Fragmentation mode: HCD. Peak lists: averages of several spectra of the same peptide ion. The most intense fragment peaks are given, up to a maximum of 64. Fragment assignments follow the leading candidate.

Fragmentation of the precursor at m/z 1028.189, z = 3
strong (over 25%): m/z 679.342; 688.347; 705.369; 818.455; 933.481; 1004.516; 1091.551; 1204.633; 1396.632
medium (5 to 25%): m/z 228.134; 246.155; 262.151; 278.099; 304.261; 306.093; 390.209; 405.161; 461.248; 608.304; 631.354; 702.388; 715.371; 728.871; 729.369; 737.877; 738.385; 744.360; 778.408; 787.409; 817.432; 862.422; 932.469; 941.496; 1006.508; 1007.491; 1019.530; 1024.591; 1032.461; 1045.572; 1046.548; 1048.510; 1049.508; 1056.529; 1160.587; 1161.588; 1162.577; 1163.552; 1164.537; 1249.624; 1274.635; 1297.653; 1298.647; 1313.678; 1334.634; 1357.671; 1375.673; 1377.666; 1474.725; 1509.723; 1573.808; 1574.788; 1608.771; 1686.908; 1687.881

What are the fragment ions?
262.151  y2
390.209  b3
461.248  y4
608.304  y5
631.354  b5
679.342  b12-H2O++
688.347  b12++
702.388  b6
705.369  y6
728.871  b13-H2O++
729.369  b13-NH3++
737.877  b13++
738.385  b13++ isotope
778.408  b14-H2O++
787.409  b14++
818.455  y7
932.469  b8
933.481  y8
1004.516  y9
1019.530  y18++
1045.572  b9
1091.551  y10
1160.587  b10
1204.633  y11
1274.635  b11
1357.671  b12-H2O
1375.673  b12
1474.725  b13
1509.723  y13
1573.808  b14
1574.788  b14 isotope
1608.771  y14

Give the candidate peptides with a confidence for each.
KFNQLATEIDNTVVL[Dioxidation]C[Carbamidomethyl]ISADLPFAQSR [near certain]

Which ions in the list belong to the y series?
y2, y4, y5, y6, y7, y8, y9, y10, y11, y13, y14 and y18.

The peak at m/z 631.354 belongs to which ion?
m/z: 631.354 | Ion: b5 | Description: the first 5 residues (KFNQL), charge 1+

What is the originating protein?
Thiol peroxidase (tpx, P0A862), residues 67 to 93.